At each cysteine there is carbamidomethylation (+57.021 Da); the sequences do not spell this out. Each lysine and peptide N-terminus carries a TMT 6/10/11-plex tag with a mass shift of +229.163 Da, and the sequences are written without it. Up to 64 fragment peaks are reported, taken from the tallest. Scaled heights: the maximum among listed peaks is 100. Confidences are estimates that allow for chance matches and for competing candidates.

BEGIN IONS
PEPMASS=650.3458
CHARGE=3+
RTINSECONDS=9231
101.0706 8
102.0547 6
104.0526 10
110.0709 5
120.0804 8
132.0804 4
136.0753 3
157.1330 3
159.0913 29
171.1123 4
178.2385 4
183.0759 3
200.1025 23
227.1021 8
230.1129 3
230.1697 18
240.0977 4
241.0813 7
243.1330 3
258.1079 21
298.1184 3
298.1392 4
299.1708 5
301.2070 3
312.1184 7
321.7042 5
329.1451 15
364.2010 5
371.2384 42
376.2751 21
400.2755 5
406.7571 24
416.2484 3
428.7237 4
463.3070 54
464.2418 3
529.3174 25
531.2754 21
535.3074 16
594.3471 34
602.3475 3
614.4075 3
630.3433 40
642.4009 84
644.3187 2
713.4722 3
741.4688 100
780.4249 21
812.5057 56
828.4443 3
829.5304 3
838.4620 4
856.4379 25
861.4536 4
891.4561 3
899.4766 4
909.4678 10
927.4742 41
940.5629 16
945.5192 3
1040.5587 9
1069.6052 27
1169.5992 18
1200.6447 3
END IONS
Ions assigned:
463.31	y2
927.47	b6
630.34	b3
594.35	y3
159.09	imm W
856.44	b5
376.28	y1
531.28	b2
780.42	y4
1169.60	b8
230.17	cleaved tag
104.05	imm M
909.47	y5
1040.56	b7
102.05	imm E
298.14	PEA internal
899.48	a6
891.46	y5-H2O
602.35	a3
828.44	a5
416.25	b1
Proposed peptide: WDVPEAIEWMSK
Chance of being right: 0.99
Also possible: none found
PTMs: only the fixed ones
Molecular formula: C85[13C]8H139N17[15N]2O24S
Monoisotopic mass: 1948.0170 Da
Mass error: -0.7 ppm
Share of listed intensity explained: 39%
Cleavages seen: 10 of 11
Organism: Felis catus

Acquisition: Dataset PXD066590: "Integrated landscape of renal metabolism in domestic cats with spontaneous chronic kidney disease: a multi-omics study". The sample was sourced from Felis catus. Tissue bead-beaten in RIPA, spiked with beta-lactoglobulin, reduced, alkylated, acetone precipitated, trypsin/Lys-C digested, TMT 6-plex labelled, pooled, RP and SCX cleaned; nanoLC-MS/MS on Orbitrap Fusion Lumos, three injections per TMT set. Conditions of this sample: material: kidney cortex. Cleaved with trypsin. Instrument for these spectra: Orbitrap Fusion Lumos.